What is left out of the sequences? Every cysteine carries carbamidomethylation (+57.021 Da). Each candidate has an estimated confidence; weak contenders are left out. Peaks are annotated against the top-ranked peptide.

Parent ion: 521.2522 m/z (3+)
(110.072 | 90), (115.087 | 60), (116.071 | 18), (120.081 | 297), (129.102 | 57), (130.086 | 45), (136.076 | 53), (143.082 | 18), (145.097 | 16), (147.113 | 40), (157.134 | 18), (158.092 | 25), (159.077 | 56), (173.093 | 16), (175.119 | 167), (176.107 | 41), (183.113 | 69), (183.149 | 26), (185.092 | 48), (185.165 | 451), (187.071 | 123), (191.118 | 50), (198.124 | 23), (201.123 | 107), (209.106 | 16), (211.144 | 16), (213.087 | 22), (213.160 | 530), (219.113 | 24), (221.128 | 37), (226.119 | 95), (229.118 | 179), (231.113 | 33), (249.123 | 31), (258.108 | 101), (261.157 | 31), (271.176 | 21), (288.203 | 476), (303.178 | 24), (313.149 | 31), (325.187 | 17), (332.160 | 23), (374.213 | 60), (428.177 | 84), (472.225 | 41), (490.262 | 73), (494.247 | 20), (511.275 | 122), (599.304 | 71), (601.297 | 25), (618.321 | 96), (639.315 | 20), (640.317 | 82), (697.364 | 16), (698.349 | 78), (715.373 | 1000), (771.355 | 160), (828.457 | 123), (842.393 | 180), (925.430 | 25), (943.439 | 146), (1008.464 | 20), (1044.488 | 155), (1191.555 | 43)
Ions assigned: 175.119 = y1, 303.178 = y2, 374.213 = y3, 511.275 = y4, 640.317 = y5, 771.355 = y6, 842.393 = y7, 943.439 = y8, 472.225 = y8(2+), 1044.488 = y9, 1191.555 = y10, 229.118 = b2, 158.092 = y1-NH3, 494.247 = y4-NH3, 925.430 = y8-H2O, 601.297 = b6-H2O, 201.123 = a2, 258.108 = int. DAA, 110.072 = imm(H), 120.081 = imm(F)
Assignment: IDAAFTTAMEHAQR (very strong)
Modified residues: none | Calculated monoisotopic mass: 1560.7355 Da | Precursor mass error: -0.5 ppm | Explained intensity: 33% | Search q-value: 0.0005 | Measured neutral mass: 1560.735 Da | Residues whose order the peaks leave open: I1-D2

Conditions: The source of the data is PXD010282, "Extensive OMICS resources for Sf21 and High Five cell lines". The study's record names Spodoptera frugiperda and Trichoplusia ni. Conditions of this sample: strain: Sf21; material: cells; extract: tryptic peptides, high pH reversed-phase prefractionated; method: MaxQuant Andromeda peak list, HCD FTMS. Protein digestion was performed with trypsin. Peaks come from MaxQuant's processed lists, in which most multiply charged fragments are given as 1+.